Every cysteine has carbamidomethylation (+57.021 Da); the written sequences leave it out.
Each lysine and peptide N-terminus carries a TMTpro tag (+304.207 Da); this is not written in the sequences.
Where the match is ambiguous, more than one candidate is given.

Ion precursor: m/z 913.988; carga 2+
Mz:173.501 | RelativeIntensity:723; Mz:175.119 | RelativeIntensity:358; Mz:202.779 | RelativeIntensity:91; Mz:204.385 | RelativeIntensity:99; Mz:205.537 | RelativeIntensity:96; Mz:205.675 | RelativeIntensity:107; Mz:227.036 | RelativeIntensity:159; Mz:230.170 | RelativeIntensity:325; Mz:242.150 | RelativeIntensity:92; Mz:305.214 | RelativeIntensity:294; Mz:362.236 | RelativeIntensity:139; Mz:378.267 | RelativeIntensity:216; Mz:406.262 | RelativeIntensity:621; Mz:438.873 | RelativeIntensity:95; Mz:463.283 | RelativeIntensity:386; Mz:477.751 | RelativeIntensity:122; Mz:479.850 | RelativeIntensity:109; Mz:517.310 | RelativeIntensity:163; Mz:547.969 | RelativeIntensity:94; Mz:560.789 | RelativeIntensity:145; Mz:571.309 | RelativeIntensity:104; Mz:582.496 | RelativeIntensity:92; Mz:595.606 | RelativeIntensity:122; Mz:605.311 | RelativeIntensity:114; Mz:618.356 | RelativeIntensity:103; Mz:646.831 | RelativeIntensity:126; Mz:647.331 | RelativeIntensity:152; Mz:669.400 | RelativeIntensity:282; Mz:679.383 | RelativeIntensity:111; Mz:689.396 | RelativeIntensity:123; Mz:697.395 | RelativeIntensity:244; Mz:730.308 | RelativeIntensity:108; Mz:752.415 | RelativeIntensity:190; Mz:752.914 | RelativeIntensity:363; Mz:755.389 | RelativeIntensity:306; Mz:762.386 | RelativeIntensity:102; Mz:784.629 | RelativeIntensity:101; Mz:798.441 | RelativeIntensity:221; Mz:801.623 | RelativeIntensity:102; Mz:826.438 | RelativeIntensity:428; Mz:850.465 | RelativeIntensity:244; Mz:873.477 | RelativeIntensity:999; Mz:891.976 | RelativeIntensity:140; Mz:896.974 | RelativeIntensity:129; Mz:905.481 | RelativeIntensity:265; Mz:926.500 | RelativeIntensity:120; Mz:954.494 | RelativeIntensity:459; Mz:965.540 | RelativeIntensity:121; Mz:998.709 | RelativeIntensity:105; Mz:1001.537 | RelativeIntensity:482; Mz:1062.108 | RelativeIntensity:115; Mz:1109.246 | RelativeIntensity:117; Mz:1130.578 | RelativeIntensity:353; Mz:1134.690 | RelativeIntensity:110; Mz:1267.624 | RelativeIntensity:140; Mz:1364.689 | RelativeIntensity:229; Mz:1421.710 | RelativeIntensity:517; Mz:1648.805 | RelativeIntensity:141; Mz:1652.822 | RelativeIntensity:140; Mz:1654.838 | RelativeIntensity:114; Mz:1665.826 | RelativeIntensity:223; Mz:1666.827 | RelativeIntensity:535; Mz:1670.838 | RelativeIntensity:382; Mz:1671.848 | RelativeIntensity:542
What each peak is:
ion	m/z
y1	175.119
int(LQ)	242.150
intact tag	305.214
a1	378.267
b1	406.262
b2	463.283
y4	517.310
b8-H2O++	560.789
int(PSATTL)	571.309
b9++	605.311
y5	618.356
b10-H2O++	646.831
b10-H2O++ isotope	647.331
a4	669.400
b4-H2O	679.383
y6	689.396
b4	697.395
a5	798.441
b5	826.438
y8	873.477
parent-NH3++	905.481
a6	926.500
b6	954.494
y9	1001.537
y10	1130.578
y12	1364.689
y13	1421.710
ID: TGPHEQPSATTLQR
Estimated confidence: confident
Other contenders: none
Calculated monoisotopic mass: 1825.9607 Da | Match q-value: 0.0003 | Measured neutral mass: 1825.961 Da | Order not shown by the fragments: P3-H4, P7-S8, T11-Q13

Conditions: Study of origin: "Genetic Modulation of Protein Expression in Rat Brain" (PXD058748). Sample source (organism): Rattus norvegicus. Sample details: material: whole brain. Proteins were subjected to digestion with trypsin. MS2 spectra: HCD, acquired on Orbitrap Fusion.